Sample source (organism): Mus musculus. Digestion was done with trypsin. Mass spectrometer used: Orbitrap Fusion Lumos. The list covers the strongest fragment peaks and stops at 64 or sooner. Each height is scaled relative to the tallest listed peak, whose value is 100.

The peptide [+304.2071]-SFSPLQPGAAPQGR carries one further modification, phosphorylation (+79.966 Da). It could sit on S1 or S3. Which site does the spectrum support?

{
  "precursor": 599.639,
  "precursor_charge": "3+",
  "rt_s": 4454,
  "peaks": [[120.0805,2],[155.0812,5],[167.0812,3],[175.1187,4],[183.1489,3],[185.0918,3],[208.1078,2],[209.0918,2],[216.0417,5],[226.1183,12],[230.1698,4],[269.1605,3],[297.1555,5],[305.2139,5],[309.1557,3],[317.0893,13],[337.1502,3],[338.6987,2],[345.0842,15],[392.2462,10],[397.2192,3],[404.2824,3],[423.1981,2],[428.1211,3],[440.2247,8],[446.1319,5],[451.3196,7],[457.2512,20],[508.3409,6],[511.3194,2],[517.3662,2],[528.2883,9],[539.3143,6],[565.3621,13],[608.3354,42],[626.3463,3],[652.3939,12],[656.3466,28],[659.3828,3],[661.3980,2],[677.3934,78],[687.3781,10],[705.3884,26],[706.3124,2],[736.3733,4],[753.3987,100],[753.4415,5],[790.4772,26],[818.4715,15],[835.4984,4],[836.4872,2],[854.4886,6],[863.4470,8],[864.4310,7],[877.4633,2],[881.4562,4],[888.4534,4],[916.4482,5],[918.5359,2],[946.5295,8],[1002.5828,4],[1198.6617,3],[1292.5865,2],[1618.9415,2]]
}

S3 carries the modification: [+304.2071]-SFS[+79.9663]PLQPGAAPQGR. Evidence: b1 at 392.2462 and b2 at 539.3143. Fits S3. Does not fit S1.

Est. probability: 99%
Ions assigned: 120.0805 [immonium F] | 155.0812 [int. PG] | 175.1187 [y1] | 226.1183 [int. QP] | 297.1555 [int. APQ] | 305.2139 [whole tag] | 392.2462 [b1] | 440.2247 [y4-NH3] | 457.2512 [y4] | 511.3194 [a2] | 528.2883 [y5] | 539.3143 [b2] | 608.3354 [b3-H3PO4] | 656.3466 [y7] | 705.3884 [b4-H3PO4] | 706.3124 [b3] | 736.3733 [y8-NH3] | 753.3987 [y8] | 818.4715 [b5-H3PO4] | 864.4310 [y9-NH3] | 881.4562 [y9] | 888.4534 [a5] | 916.4482 [b5] | 946.5295 [b6-H3PO4]